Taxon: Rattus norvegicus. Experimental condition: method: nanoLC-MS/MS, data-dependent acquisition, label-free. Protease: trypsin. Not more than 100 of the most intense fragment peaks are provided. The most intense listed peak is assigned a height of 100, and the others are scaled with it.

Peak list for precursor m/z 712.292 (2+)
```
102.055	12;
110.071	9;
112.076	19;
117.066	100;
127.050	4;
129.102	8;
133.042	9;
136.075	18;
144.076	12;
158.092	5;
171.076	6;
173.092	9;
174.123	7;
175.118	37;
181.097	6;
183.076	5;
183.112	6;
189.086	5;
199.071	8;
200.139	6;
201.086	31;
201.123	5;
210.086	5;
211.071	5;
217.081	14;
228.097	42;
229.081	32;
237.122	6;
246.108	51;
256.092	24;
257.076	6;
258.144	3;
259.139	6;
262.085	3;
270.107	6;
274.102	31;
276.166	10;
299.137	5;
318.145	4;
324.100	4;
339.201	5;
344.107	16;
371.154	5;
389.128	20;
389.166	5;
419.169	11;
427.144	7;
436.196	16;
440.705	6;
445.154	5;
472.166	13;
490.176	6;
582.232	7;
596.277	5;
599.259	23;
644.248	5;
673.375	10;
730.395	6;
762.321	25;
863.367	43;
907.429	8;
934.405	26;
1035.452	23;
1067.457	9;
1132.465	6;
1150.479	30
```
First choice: [Carbamidomethyl]-SEDTATYYC[Carbamidomethyl]TR, 65%; SE[Carbamidomethyl]DTATYYC[Carbamidomethyl]TR, 5%; another sequence or form, 30%
Neutral mass: 1422.569 Da
Labelled peaks (first sequence):
102.06 → imm(E)
117.07 → a1
133.04 → imm(C(cam))
136.08 → imm(Y)
158.09 → y1-NH3
173.09 → int TA
175.12 → y1
189.09 → int DT-CO
199.07 → int DT-H2O
217.08 → int DT
246.11 → a2
256.09 → b2-H2O
259.14 → y2-NH3
262.09 → int C[Carbamidomethyl]T
274.10 → b2
276.17 → y2
324.10 → int YC[Carbamidomethyl]
389.13 → b3
389.17 → int DTAT
419.17 → y3-NH3
436.20 → y3
472.17 → b4-H2O
490.18 → b4
582.23 → y4-NH3
599.26 → y4
644.25 → b6-H2O
762.32 → y5
863.37 → y6
934.41 → y7
1035.45 → y8
1132.47 → y9-H2O
1150.48 → y9